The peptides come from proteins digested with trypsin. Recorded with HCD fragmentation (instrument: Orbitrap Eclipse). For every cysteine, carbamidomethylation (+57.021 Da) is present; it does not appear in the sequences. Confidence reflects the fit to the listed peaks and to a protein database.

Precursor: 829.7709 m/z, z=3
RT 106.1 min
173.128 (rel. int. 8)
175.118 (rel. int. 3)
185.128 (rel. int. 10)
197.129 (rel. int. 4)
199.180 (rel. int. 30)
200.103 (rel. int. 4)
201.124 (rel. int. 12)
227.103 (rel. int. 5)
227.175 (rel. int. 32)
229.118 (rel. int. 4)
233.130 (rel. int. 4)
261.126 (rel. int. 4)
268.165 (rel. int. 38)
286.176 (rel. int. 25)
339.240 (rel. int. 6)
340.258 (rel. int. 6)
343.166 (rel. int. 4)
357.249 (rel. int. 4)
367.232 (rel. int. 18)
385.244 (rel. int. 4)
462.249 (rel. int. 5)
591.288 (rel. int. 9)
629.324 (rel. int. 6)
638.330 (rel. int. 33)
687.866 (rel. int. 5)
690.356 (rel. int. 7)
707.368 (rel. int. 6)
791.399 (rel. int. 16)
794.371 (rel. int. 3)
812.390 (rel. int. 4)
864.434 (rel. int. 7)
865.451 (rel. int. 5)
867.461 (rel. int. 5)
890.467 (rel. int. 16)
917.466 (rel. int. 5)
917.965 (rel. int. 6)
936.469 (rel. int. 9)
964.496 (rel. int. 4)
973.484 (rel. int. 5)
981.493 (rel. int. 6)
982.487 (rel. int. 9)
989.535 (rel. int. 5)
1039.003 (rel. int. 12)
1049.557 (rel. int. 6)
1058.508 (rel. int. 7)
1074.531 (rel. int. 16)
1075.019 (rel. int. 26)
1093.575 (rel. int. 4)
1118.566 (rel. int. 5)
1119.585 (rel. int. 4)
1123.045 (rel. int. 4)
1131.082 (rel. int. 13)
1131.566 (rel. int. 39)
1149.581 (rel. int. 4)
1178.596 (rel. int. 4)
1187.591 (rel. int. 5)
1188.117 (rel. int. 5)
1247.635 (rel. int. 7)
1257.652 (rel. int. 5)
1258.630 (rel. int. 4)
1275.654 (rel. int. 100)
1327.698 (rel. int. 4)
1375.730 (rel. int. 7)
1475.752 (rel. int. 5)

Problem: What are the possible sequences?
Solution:
1. ILLADQGQSWKEEVVTVETWR (prob. 90%)

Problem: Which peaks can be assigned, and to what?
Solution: 227.175: b2; 199.180: a2; 890.467: y7; 791.399: y6; 1074.531: y18 2+; 1131.082: y19 2+; 1039.003: y17 2+; 591.288: y4; 1375.730: y11; 690.356: y5; 1247.635: y10; 917.965: y15 2+ iso1; 981.493: y16 2+; 340.258: b3; 1118.566: y9; 989.535: y8; 1187.591: y20 2+; 917.466: y15 2+; 462.249: y3; 1178.596: y20-H2O 2+; 175.118: y1
Further peaks fit a co-eluting peptide: ALTVPELTQQVFDAK (2+, m/z 830.45): 185.128: b2; 286.176: b3; 385.244: b4; 707.368: y6; 1049.557: y9; 1275.654: y11